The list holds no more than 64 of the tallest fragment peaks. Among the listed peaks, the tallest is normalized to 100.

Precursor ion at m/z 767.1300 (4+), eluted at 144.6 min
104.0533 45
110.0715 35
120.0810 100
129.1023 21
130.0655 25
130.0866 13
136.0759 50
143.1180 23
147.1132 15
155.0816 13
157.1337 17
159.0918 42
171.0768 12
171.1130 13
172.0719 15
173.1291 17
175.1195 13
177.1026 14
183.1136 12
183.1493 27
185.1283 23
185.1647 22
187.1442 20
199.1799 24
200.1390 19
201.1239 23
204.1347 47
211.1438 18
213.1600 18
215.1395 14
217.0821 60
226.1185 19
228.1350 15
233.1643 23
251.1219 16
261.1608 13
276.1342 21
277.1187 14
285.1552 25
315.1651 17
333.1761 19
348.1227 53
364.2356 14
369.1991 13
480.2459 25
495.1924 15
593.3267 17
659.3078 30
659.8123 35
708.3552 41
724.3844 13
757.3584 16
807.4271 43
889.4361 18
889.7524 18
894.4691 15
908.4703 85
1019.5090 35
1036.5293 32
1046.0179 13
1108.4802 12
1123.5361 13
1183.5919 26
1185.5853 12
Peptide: AQ[Deamidated]FLKAAEDYGVIKTDMFQTVDLFEGK - fair, 65% / AQFLKAAEDYGVIKTDMFQTVDLFEGK selected as M+1 - speculative, 25%
Source protein: Transgelin (TAGLN, Q01995)
Protein positions: 95-121
Identified fragments for the first candidate: 104.0533 -> Imm-M; 120.0810 -> Imm-F; 129.1023 -> y_1-H2O+; 130.0866 -> y_1-NH3+; 136.0759 -> Imm-Y; 147.1132 -> y_1+; 173.1291 -> internal TV-CO; 183.1136 -> internal TV-H2O; 185.1647 -> internal VI-CO; 200.1390 -> internal KA; 201.1239 -> internal TV; 204.1347 -> y_2+; 213.1600 -> internal VI; 217.0821 -> internal TD; 233.1643 -> internal FL-CO; 261.1608 -> internal FL; 276.1342 -> internal FQ; 277.1187 -> internal Q[Deamidated]F; 315.1651 -> y_3-H2O+; 333.1761 -> y_3+; 348.1227 -> internal TDM; 480.2459 -> y_4+; 495.1924 -> internal TDMF; 593.3267 -> y_5+; 708.3552 -> y_6+; 757.3584 -> y_13-NH3++; 807.4271 -> y_7+; 908.4703 -> y_8+; 1019.5090 -> y_9-NH3+; 1036.5293 -> y_9+; 1046.0179 -> y_18++; 1183.5919 -> y_10+

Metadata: Species sampled: Homo sapiens. Experimental condition: material: prostate tissue, FFPE radical prostatectomy; method: Super-SILAC spike-in standard, Q Exactive; extract: whole cell protein extract, FASP digest, SAX fractionation. Fragmented using HCD.